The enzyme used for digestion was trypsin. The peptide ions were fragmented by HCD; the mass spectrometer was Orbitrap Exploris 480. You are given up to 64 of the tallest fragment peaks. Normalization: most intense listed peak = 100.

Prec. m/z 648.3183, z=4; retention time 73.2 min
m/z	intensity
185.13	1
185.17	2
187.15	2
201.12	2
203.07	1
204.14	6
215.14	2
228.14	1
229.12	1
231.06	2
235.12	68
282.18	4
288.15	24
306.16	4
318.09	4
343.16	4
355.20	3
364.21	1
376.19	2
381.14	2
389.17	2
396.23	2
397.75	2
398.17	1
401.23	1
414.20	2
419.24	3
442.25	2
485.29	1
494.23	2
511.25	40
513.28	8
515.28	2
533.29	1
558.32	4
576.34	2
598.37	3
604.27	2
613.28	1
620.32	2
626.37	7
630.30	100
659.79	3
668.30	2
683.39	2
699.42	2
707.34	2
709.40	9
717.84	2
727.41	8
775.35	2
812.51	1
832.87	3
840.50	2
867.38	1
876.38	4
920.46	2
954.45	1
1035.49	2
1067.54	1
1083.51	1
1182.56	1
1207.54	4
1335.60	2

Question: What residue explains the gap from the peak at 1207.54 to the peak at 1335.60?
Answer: Spacing 128.06 -> glutamine (Q), residue mass 128.06.

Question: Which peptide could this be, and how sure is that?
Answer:
#1 RDGLALTLSNDVQGDDGRPAYGDGK | 99%

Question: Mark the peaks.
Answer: 204.14 (y(2)); 355.20 (b(7)-H2O 2+); 364.21 (b(7) 2+); 376.19 (y(4)); 442.25 (b(4)); 485.29 (a(5)); 513.28 (b(5)); 598.37 (a(6)); 604.27 (y(12) 2+); 626.37 (b(6)); 659.79 (y(13)-NH3 2+); 668.30 (y(13) 2+); 699.42 (a(7)); 707.34 (y(7)); 709.40 (b(7)-H2O); 717.84 (y(14) 2+); 727.41 (b(7)); 775.35 (y(15) 2+); 812.51 (a(8)); 840.50 (b(8)); 867.38 (y(17)-NH3 2+); 920.46 (y(9)); 1035.49 (y(10)); 1207.54 (y(12)); 1335.60 (y(13))

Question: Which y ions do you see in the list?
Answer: y2, y4, y7, y9, y10, y12, y13, y14 and y15.

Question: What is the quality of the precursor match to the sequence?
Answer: Calculated m/z 648.3178 implies an error of +0.8 ppm.